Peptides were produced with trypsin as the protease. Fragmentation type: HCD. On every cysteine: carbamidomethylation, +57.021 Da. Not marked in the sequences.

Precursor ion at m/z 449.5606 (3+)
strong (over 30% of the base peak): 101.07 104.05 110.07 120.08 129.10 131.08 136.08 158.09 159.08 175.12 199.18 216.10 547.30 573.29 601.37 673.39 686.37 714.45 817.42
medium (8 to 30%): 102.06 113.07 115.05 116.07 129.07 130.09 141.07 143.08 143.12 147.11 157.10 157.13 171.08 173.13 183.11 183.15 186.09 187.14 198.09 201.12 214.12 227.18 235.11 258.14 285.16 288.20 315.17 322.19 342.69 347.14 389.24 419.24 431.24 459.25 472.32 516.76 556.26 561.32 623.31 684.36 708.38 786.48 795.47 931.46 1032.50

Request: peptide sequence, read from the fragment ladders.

The 3+ precursor ion, m/z 449.5606, has neutral mass 1345.660 Da.

We read the y series from the C-terminus, starting from water plus a proton (19.018):
y1 175.12: +156.10 = R
y2 322.19: +147.07 = F
y3 459.25: +137.06 = H
y4 573.29: +114.04 = N
y5 686.37: +113.08 = L/I
y6 817.42: +131.05 = M
y7 931.46: +114.04 = N
y8 1032.50: +101.04 = T
Step from the last y ion to MH+: 314.17 = a mass that would fit K + W

b series, reading in from the N-terminus, initial value a proton (1.007):
b2 159.08: +158.07 = a mass that would fit A + S, or G + T
b3 216.10: +57.02 = G
b4 315.17: +99.07 = V

These singly charged ions give only part of the sequence: <gap 158.07>GVTNMLNHFR. L stands for leucine or isoleucine, which have the same mass.

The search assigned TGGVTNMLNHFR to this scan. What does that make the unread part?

158.07 Da is TG, whose residues add up to 158.069.
The whole peptide comes to 1345.656 Da, against 1345.660 measured.

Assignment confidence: 99%
Peaks accounted for: immonium M at 104.05, immonium H at 110.07, int(GG) at 115.05, immonium F at 120.08, int(GV-CO) at 129.10, a_2 at 131.08, b_2-H2O at 141.07, int(GV) at 157.10, y_1-NH3 at 158.09, b_2 at 159.08, int(VT-CO) at 173.13, y_1 at 175.12, int(VT-H2O) at 183.11, b_3-H2O at 198.09, int(VT) at 201.12, int(GGV) at 214.12, b_3 at 216.10, int(GVT) at 258.14, b_4 at 315.17, y_2 at 322.19, int(TNM) at 347.14, y_3 at 459.25, y_8²⁺ at 516.76, y_4-NH3 at 556.26, y_4 at 573.29, y_11²⁺ at 623.31, y_5 at 686.37, y_6 at 817.42, y_7 at 931.46, y_8 at 1032.50